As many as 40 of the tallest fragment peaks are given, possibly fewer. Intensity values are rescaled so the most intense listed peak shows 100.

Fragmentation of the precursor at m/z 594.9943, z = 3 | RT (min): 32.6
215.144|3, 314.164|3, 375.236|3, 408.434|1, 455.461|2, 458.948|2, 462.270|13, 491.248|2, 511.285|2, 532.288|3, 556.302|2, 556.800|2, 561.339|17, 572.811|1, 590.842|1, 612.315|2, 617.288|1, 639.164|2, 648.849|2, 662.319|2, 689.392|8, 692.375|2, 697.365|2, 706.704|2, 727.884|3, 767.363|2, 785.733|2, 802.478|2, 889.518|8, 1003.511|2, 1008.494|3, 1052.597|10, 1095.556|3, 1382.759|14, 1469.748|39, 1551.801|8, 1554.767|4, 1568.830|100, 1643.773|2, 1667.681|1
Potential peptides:
* TIVSSDKYSLQVSISR | 0.99
Elemental formula: C77H131N21O27; Precursor error: +4.9 ppm; Explained intensity: 71%; Protein: Iron complex outermembrane recepter protein (SAMN05444388_10372, A0A1M5KGD8); Location: 218-233; Stretches of unproven order: T1-I2, S4-D6, K7-Y8, I14-R16
Fragment assignments: y3 at 375.24; y4 at 462.27; b9 2+ at 491.25; y5 at 561.34; y10 2+ at 590.84; y6 at 689.39; y7 at 802.48; y8 at 889.52; y13 at 1469.75; y14-NH3 at 1551.80; y14 at 1568.83

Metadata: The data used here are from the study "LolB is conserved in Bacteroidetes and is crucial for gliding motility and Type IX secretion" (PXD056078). Taxonomy: Flavobacterium johnsoniae. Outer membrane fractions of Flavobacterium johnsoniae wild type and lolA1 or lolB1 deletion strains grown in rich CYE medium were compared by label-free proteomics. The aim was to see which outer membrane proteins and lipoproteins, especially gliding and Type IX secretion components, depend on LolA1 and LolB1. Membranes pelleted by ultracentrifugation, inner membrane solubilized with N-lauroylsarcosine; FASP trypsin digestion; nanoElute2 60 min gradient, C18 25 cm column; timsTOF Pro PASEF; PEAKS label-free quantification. Proteins were cut into peptides with trypsin. Instrument = timsTOF Pro.